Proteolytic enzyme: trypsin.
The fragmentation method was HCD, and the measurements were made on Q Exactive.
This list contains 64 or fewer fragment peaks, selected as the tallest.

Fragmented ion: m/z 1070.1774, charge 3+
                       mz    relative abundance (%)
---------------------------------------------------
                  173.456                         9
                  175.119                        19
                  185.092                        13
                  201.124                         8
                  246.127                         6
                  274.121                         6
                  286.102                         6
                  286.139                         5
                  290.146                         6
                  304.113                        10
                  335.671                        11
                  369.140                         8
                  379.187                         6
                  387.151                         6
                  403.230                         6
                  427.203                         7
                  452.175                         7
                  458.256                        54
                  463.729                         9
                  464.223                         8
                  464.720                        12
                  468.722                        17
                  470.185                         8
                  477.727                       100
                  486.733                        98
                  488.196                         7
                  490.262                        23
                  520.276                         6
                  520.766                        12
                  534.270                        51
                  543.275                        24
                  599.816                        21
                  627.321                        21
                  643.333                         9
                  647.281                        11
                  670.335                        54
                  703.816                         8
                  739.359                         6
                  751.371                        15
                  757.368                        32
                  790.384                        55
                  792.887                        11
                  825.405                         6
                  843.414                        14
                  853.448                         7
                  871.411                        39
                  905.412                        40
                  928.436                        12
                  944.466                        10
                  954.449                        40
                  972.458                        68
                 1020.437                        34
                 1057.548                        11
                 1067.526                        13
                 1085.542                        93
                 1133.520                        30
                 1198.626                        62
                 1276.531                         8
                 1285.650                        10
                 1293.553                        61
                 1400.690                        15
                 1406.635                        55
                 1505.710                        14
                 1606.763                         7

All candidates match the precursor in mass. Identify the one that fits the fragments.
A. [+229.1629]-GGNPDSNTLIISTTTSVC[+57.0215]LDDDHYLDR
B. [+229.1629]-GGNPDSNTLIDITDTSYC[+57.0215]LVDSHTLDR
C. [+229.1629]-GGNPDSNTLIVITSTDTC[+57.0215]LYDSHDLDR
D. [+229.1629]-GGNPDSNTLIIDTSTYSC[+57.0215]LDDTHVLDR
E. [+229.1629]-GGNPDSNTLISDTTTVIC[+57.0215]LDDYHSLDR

E

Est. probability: 0.99
Peak labels: 1085.54 [b9]; 972.46 [b8]; 1198.63 [b10]; 1293.55 [y10]; 1406.64 [y11]; 790.38 [y6]; 458.26 [b3]; 670.34 [b5]; 954.45 [b8-H2O]; 905.41 [y7]; 871.41 [b7]; 1020.44 [y8]; 757.37 [b6]; 1133.52 [y9]; 490.26 [y4]; 627.32 [y5]; 175.12 [y1]; 1400.69 [b12]; 1505.71 [y12]; 843.41 [a7]; 1067.53 [b9-H2O]; 1057.55 [a9]; 647.28 [y10++]; 304.11 [int(SDT)]; 1285.65 [b11]; 944.47 [a8]; 1276.53 [y10-NH3]; 703.82 [y11++]; 201.12 [int(IS)]; 1606.76 [y13]; 286.10 [int(SDT-H2O)]; 403.23 [y3]; 246.13 [int(IC[+57.0215]-CO)]; 739.36 [b6-H2O]; 290.15 [y2]; 274.12 [int(IC[+57.0215])]